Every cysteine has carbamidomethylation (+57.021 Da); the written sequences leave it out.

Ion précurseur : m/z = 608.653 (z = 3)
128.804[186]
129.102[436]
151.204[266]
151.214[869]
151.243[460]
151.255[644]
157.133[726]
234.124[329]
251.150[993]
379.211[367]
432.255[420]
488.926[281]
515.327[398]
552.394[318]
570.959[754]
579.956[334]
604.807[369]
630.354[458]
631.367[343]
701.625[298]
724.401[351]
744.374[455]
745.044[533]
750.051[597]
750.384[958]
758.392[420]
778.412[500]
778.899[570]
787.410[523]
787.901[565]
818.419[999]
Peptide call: LHQIKQEEGMDLINR
Certainty: 90%
Other contenders: none
Mods: none | Elemental formula: C77H130N24O25S | Cleavages seen: 6 of 14 | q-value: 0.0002 | Source protein: PPP2R1A-PPP2R2A-interacting phosphatase regulator 1 (PABIR1, Q96E09) | Species: Homo sapiens | Observed mass: 1822.937 Da
Fragment ions: b2 (251.150) | b3 (379.211) | y4 (515.327) | y14^3 (570.959) | y5 (630.354) | y6-NH3 (744.374) | y13-H2O^2 (778.412) | y13-NH3^2 (778.899) | y13^2 (787.410) | y7 (818.419)

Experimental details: Species of origin: Homo sapiens. The study asks whether N-terminal cysteine proteins are acetylated by NatA or oxidised by the oxygen-sensing enzyme ADO. Here, FLAG-tagged JunB was immunoprecipitated from ADO knockout HAP1 cells treated with control siRNA or siRNA against NAA10 or NAA20, with two biological replicates each. The JunB N-terminal acetylation status was then determined by LC-MS/MS. Sample details: strain: HAP1; material: cells; genotype: ADO knockout, transfected with JUNB-FLAG plasmid; health: chronic myelogenous leukemia derived cell line; treatment: non-targeting control siRNA; dose: 25 nM siRNA; medium: IMDM; extract: JUNB-FLAG immunoprecipitation (Flag-Trap), Arg-C digest. Spectra from Orbitrap Eclipse, fragmentation method HCD.